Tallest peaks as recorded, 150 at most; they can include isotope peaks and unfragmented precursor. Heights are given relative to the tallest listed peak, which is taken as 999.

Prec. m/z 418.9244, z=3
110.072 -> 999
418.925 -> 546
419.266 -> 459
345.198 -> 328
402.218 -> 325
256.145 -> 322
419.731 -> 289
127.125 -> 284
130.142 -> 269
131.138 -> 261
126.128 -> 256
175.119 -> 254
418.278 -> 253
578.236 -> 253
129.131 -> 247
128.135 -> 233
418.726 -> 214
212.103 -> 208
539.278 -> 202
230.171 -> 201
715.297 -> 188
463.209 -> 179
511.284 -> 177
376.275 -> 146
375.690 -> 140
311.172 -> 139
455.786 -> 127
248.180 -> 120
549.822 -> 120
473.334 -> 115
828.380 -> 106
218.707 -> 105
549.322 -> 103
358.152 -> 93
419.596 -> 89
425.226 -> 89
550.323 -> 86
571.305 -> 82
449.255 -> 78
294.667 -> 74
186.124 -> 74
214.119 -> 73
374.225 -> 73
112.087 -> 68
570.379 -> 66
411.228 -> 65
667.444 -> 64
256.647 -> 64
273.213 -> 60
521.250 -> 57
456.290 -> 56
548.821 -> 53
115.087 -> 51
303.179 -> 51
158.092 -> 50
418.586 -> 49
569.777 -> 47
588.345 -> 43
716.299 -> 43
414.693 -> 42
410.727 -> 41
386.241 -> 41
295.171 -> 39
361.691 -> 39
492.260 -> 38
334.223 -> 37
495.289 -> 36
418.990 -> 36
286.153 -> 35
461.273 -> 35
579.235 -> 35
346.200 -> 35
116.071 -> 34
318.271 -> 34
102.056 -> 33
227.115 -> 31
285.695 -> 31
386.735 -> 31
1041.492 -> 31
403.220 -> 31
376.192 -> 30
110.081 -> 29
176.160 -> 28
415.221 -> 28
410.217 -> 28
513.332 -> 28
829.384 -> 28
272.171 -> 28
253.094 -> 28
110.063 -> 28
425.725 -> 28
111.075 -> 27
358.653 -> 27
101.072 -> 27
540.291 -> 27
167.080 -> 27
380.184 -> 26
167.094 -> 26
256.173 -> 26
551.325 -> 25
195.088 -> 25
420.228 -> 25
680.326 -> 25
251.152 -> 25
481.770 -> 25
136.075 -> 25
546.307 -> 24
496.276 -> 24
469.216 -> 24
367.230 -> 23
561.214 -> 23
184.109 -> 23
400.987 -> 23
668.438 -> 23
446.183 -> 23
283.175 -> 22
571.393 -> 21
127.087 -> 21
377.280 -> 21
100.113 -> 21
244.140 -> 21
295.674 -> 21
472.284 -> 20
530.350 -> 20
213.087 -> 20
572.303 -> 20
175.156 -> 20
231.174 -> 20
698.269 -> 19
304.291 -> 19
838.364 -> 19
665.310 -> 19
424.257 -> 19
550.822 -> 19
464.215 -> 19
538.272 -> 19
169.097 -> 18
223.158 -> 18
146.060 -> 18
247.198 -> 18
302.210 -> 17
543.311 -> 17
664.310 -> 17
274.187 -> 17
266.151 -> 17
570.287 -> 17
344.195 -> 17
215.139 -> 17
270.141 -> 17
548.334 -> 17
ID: [+229.1629]-DSRPPPK[+229.1629] 90%
PTMs: a TMT 6/10/11-plex tag on the N-terminus and a TMT 6/10/11-plex tag on K7
Molecular formula: C50[13C]8H97N13[15N]2O15
Error: +1.3 ppm
Explained intensity: 30%
Bonds covered: 5 of 6
Measured neutral mass: 1253.751 Da
Stretches of unproven order: S2-R3
Fragment annotation: 418.925 prec 3+, 345.198 b1, 127.125 tag reporter, 130.142 tag reporter, 131.138 tag reporter, 126.128 tag reporter, 129.131 tag reporter, 128.135 tag reporter, 230.171 cleaved tag, 376.275 y1, 455.786 y6 2+, 473.334 y2, 571.305 b3-NH3, 294.667 b3 2+, 112.087 R-NH3 immonium, 570.379 y3, 667.444 y4, 456.290 y6 2+ isotope, 295.171 b3 2+ isotope, 334.223 y4 2+, 286.153 b3-NH3 2+, 346.200 b1 isotope, 285.695 y3 2+, 377.280 y1 isotope, 295.674 b3 2+ 2nd isotope, 572.303 b3-NH3 isotope, 231.174 cleaved tag isotope

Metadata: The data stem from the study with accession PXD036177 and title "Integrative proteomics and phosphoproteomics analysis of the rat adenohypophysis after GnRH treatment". Organism of origin: Rattus norvegicus. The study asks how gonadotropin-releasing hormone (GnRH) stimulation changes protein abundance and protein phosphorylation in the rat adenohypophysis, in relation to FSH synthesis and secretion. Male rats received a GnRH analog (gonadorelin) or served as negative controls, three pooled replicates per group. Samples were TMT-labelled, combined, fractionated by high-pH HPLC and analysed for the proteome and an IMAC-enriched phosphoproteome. Sample details: material: adenohypophysis; multiplexed conditions: negative control and GnRH (gonadorelin) treated. The protein sample was treated with trypsin for digestion. Spectra were recorded on Q Exactive HF using HCD fragmentation.